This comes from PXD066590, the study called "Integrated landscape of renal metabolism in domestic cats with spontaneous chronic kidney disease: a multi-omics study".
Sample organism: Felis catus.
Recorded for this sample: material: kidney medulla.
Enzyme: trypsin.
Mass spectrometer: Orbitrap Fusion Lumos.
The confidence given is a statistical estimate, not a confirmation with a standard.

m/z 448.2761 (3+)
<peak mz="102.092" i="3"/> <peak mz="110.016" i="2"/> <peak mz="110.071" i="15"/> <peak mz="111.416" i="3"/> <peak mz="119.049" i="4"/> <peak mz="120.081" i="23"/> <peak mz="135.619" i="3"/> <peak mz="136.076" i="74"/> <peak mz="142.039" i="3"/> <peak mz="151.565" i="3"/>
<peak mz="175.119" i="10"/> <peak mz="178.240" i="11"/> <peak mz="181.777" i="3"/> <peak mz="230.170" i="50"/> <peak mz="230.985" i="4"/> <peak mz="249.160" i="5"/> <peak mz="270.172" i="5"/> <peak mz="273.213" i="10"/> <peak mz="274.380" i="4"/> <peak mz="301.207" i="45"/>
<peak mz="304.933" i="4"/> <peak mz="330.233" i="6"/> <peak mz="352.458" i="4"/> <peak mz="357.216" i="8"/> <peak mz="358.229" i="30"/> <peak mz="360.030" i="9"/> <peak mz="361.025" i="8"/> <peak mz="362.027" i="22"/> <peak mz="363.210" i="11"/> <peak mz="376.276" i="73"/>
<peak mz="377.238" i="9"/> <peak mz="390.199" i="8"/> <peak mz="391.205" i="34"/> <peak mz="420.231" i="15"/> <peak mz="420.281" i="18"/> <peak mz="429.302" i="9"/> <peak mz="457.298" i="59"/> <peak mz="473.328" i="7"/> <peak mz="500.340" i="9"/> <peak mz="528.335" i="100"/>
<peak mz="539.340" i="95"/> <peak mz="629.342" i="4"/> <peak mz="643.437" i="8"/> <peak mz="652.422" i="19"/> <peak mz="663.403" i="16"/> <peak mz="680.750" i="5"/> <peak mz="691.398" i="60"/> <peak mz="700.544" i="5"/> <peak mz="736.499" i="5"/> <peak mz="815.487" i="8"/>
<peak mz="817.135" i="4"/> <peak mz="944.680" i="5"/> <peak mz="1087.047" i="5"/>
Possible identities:
1. (tmt)-QVAYIYK(tmt) - 99%
Modifications: a TMT 6/10/11-plex tag on the N-terminus and a TMT 6/10/11-plex tag on K7; Molecular formula: C59[13C]8H105N11[15N]2O15; Theoretical neutral mass: 1341.8062 Da; Protein: Adenylyl cyclase-associated protein (CAP1, A0ABI8AJ08); Measured neutral mass: 1341.806 Da; Order taken from the database: none
Annotation: 136.076: imm(Y); 230.170: tag ion; 270.172: y2++; 330.233: a1+; 358.229: b1+; 376.276: y1+; 429.302: a2+; 457.298: b2+; 500.340: a3+; 528.335: b3+; 539.340: y2+; 652.422: y3+; 663.403: a4+; 691.398: b4+; 815.487: y4+